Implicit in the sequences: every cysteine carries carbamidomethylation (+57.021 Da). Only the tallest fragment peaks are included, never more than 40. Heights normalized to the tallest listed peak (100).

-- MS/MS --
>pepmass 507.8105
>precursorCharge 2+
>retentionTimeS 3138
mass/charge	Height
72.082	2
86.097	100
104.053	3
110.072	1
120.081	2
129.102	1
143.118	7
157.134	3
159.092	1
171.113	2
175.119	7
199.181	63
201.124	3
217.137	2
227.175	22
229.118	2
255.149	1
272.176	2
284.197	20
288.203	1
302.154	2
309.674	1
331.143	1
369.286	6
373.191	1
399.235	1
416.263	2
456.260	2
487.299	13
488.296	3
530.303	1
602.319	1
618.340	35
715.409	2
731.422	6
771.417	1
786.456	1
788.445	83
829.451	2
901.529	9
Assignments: {"y1 +R": 175.119, "y2 +L": 288.203, "y3 +Q": 416.263, "y4 +A": 487.299, "y5 +M": 618.340, "y5^2+": 309.674, "y6 +I": 731.422, "y7 +G": 788.445, "y8 +L": 901.529, "b2 +LL": 227.175, "b3 +G": 284.197, "y3-NH3": 399.235, "y7-NH3": 771.417, "a2": 199.181, "LG-CO internal": 143.118, "LG internal": 171.113, "GIM internal": 302.154, "MAQ internal": 331.143, "GIMA internal": 373.191, "L/I immonium": 86.097, "M immonium": 104.053, "y4 isotope": 488.296}
Candidate: LLGIMAQLR 99%
Explained intensity: 91%
Cleavages seen: 8 of 8
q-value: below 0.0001
Organism: Photorhabdus laumondii
Observed mass: 1013.606 Da

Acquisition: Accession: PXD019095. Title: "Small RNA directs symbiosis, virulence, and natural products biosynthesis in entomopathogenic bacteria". Sampled organism(s): Photorhabdus laumondii. Digestion enzyme: trypsin. The instrument in this experiment was Q Exactive.